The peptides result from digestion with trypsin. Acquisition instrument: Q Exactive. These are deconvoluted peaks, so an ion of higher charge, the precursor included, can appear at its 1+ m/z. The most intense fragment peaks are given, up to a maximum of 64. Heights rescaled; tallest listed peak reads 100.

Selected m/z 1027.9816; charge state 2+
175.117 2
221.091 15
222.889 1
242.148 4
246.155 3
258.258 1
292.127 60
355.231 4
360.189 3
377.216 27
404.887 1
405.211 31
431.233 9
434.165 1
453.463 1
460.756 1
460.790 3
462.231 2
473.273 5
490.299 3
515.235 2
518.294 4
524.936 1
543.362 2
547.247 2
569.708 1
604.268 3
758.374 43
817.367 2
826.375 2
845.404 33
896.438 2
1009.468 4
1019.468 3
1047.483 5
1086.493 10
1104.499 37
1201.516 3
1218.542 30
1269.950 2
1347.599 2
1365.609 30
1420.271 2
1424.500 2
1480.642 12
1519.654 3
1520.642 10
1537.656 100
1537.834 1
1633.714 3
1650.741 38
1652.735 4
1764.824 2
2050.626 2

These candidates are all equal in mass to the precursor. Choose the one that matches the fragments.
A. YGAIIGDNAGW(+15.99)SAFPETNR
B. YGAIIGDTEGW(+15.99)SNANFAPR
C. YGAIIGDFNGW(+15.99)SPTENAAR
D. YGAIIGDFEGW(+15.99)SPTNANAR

YGAIIGDFNGW(+15.99)SPTENAAR, candidate C. Per candidate, the matched b and y ions number 9 for A, 9 for B, 16 for C and 12 for D.

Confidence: 0.90
Identified fragments: {"175.117": "y1", "221.091": "b2", "242.148": "internal GAI", "246.155": "y2", "292.127": "b3", "355.231": "internal GAII", "377.216": "a4", "405.211": "b4", "431.233": "y4", "434.165": "internal GDFN", "490.299": "a5", "515.235": "y9-H2O^2+", "518.294": "b5", "758.374": "y7", "817.367": "y15-NH3^2+", "845.404": "y8", "1019.468": "parent-NH3^2+", "1047.483": "y9", "1086.493": "y10-H2O", "1104.499": "y10", "1201.516": "y11-NH3", "1218.542": "y11", "1347.599": "y12-H2O", "1365.609": "y12", "1480.642": "y13", "1519.654": "y14-H2O", "1520.642": "y14-NH3", "1537.656": "y14", "1633.714": "y15-NH3", "1650.741": "y15"}